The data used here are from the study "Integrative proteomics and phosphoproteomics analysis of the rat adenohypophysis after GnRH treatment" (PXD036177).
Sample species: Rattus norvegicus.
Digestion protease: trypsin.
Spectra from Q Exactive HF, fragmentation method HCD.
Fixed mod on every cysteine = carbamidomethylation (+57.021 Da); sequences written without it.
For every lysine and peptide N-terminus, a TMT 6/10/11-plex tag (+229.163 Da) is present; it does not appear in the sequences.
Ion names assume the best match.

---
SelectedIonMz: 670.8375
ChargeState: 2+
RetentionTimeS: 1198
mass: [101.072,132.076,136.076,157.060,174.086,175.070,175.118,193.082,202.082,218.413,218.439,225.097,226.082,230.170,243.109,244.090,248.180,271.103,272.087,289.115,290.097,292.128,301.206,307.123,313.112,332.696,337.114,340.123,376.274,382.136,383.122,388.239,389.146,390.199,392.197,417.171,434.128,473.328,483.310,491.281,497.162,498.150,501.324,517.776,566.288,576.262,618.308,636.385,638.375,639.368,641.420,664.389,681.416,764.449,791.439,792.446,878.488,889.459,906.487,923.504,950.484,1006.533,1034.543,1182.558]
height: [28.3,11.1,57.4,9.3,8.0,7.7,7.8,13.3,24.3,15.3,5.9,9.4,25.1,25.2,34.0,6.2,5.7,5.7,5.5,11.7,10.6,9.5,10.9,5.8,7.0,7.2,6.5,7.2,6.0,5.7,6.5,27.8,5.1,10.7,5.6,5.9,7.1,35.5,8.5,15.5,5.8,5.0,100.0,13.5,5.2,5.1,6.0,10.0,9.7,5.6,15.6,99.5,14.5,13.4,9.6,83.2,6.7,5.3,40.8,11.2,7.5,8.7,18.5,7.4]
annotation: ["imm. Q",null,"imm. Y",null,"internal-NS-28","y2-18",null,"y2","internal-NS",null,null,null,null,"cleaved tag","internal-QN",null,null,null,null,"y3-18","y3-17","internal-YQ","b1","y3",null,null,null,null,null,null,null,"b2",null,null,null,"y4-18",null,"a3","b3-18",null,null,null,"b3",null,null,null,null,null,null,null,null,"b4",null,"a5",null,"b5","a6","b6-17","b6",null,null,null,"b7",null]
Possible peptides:
1. ASIYQNQNSS (prob. 0.99)
Modifications: only the fixed ones
Molecular formula: C53[13C]4H90N15[15N]O21
Calculated mass: 1339.6571 Da
Mass error: +2.5 ppm
Intensity explained: 67%
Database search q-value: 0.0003
From protein: Double PHD fingers 2 (Dpf2, A0ABK0LDI8)
Residues: 396-405
Protein's organism: Rattus norvegicus
Observed mass: 1339.660 Da